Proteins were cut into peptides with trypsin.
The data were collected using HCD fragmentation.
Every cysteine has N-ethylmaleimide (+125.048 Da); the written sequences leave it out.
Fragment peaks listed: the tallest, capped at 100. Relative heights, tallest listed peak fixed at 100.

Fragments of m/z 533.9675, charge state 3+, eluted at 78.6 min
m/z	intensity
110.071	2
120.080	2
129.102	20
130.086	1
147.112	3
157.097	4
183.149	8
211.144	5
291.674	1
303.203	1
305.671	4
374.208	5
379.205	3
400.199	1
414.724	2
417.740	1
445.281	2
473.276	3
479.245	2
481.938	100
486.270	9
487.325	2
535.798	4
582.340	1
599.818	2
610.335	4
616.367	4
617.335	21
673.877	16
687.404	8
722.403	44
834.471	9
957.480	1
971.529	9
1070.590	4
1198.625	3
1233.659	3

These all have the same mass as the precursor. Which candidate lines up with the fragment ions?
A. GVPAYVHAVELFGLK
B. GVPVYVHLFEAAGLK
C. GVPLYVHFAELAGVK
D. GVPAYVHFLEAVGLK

Choice C, GVPLYVHFAELAGVK.

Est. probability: 99%
Labelled peaks:
  110.07 imm. H
  120.08 imm. F
  129.10 a2
  130.09 y1-NH3
  147.11 y1
  157.10 b2
  183.15 int. PL-CO
  211.14 int. PL
  303.20 y3
  374.21 int. PLY
  400.20 int. YVH
  417.74 y8 2+
  473.28 int. VPLY
  481.94 y13 3+
  486.27 y9 2+
  487.33 y5
  535.80 y10 2+
  610.34 int. PLYVH
  616.37 y6
  617.34 y11 2+
  673.88 y12 2+
  687.40 y7
  722.40 y13 2+
  834.47 y8
  971.53 y9
  1070.59 y10
  1233.66 y11